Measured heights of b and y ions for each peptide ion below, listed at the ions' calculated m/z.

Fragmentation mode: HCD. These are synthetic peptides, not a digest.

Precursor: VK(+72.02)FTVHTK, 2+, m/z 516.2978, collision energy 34
147.11	257	y(1)
248.16	169	y(2)
300.19	396	b(2)
385.22	319	y(3)
392.72	10	b(6)^2
447.26	32	b(3)
466.76	164	y(7)^2
484.29	73	y(4)
548.31	24	b(4)
585.34	252	y(5)
647.38	17	b(5)
732.40	999	y(6)
784.44	11	b(6)
932.52	296	y(7)

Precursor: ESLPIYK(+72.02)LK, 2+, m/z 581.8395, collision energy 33
147.11	118	y(1)
217.08	191	b(2)
260.20	82	y(2)
330.17	15	b(3)
417.26	462	y(6)^2
460.31	192	y(3)
473.80	23	y(7)^2
623.38	627	y(4)
736.46	228	y(5)
833.51	999	y(6)
946.60	58	y(7)
1033.63	11	y(8)

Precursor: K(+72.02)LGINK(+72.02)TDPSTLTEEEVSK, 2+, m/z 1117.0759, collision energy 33
147.11	107	y(1)
234.14	279	y(2)
314.21	414	b(2)
333.21	152	y(3)
371.23	868	b(3)
462.26	149	y(4)
484.31	147	b(4)
591.30	178	y(5)
598.36	113	b(5)
720.34	74	y(6)
757.41	62	b(13)^2
798.47	114	b(6)
821.39	247	y(7)
934.47	117	y(8)
1014.55	163	b(8)
1035.52	91	y(9)
1219.61	999	y(11)
1334.63	308	y(12)
1435.68	313	y(13)
1635.80	100	y(14)
1749.84	161	y(15)

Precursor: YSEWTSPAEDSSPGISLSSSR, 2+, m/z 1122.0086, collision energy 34
175.12	799	y(1)
251.10	284	b(2)
436.22	467	y(4)
636.33	510	y(6)
903.49	737	y(9)
1077.55	782	y(11)
1192.58	257	y(12)
1321.62	209	y(13)
1489.71	999	y(15)
1576.74	329	y(16)

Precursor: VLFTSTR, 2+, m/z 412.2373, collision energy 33
175.12	209	y(1)
213.16	140	b(2)
276.17	32	y(2)
363.20	120	y(3)
464.25	359	y(4)
611.31	999	y(5)
724.40	225	y(6)

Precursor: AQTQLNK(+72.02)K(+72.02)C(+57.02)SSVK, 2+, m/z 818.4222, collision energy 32
147.11	172	y(1)
200.10	999	b(2)
246.18	87	y(2)
301.15	368	b(3)
333.21	87	y(3)
420.25	214	y(4)
429.21	153	b(4)
542.29	176	b(5)
580.28	68	y(5)
695.84	16	b(11)^2
782.90	37	y(12)^2
856.45	81	b(7)
1094.55	32	y(8)

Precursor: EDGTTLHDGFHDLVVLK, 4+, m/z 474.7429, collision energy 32
147.11	999	y(1)
180.14	2	y(3)^2
229.67	13	y(4)^2
245.08	44	b(2)
260.20	567	y(2)
286.21	14	y(5)^2
324.20	3	y(8)^3
359.27	239	y(3)
377.67	2	b(7)^2
412.26	257	y(7)^2
427.23	519	y(11)^3
442.52	4	b(12)^3
458.33	175	y(4)
464.93	227	y(12)^3
485.79	19	y(8)^2
498.61	415	y(13)^3
504.19	3	b(5)
513.24	30	b(14)^3
514.30	149	y(9)^2
532.29	175	y(14)^3
551.30	344	y(15)^3
571.42	130	y(5)
571.81	262	y(10)^2
589.64	25	y(16)^3
640.34	610	y(11)^2
663.27	36	b(12)^2
686.44	272	y(6)
696.89	231	y(12)^2
719.82	17	b(13)^2
747.41	190	y(13)^2
797.93	8	y(14)^2
823.50	77	y(7)
926.39	15	b(9)
970.57	16	y(8)
1027.59	65	y(9)
1142.62	64	y(10)
1279.68	4	y(11)

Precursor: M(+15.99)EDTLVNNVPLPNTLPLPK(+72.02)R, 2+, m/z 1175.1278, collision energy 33
175.12	95	y(1)
277.09	64	b(2)
392.11	79	b(3)
472.29	144	y(3)
493.16	123	b(4)
585.37	8	y(4)
606.24	59	b(5)
682.42	270	y(5)
705.31	35	b(6)
795.51	44	y(6)
819.36	13	b(7)
896.56	24	y(7)
933.40	37	b(8)
1032.47	36	b(9)
1107.65	247	y(9)
1220.74	26	y(10)
1317.79	999	y(11)
1416.86	81	y(12)
1530.90	71	y(13)
1644.94	163	y(14)
1744.01	48	y(15)
1857.10	9	y(16)

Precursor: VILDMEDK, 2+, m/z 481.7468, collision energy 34
147.11	999	y(1)
213.16	244	b(2)
262.14	281	y(2)
391.18	149	y(3)
522.22	297	y(4)
572.31	85	b(5)
637.25	311	y(5)
750.33	895	y(6)
863.42	111	y(7)

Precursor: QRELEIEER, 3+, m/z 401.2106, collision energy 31
143.09	36	b(2)^2
152.58	4	y(2)^2
175.12	999	y(1)
207.61	75	b(3)^2
273.65	49	y(4)^2
304.16	521	y(2)
328.67	20	b(5)^2
338.17	36	y(5)^2
414.21	295	b(3)
433.20	761	y(3)
527.29	278	b(4)
537.28	25	y(8)^2
546.29	763	y(4)
656.34	602	b(5)
675.33	114	y(5)
769.42	20	b(6)
788.41	5	y(6)

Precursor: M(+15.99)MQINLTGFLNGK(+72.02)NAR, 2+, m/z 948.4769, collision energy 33
175.12	178	y(1)
246.16	87	y(2)
279.08	424	b(2)
360.20	135	y(3)
407.14	999	b(3)
520.23	145	b(4)
560.32	46	y(4)
617.34	189	y(5)
634.27	72	b(5)
731.38	275	y(6)
747.35	61	b(6)
844.46	251	y(7)
848.40	28	b(7)
991.53	98	y(8)
1048.55	628	y(9)
1149.60	750	y(10)
1262.69	238	y(11)
1376.73	528	y(12)
1489.81	186	y(13)
1617.87	37	y(14)

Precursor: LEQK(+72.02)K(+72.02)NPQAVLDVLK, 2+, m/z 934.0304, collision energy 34
147.11	243	y(1)
243.13	252	b(2)
260.20	239	y(2)
359.27	98	y(3)
371.19	312	b(3)
474.29	189	y(4)
571.31	214	b(4)
587.38	337	y(5)
686.44	132	y(6)
757.48	122	y(7)
771.42	106	b(5)
982.59	999	y(9)
1096.64	429	y(10)
1296.75	254	y(11)

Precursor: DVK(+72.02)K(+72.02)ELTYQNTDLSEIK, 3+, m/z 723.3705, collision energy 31
147.11	999	y(1)
260.20	196	y(2)
372.69	99	b(5)^2
415.22	522	b(3)
429.23	490	b(6)^2
460.24	31	y(8)^2
476.27	213	y(4)
479.76	162	b(7)^2
561.29	133	b(8)^2
589.36	399	y(5)
605.80	27	y(10)^2
615.33	234	b(4)
682.34	65	b(10)^2
704.38	219	y(6)
744.38	362	b(5)
790.38	64	b(12)^2
805.43	240	y(7)
846.92	19	b(13)^2
857.46	113	b(6)
890.44	135	b(14)^2
919.47	420	y(8)
958.51	225	b(7)
1047.53	302	y(9)
1210.59	226	y(10)
1249.63	7	b(9)
1311.64	19	y(11)
1424.73	15	y(12)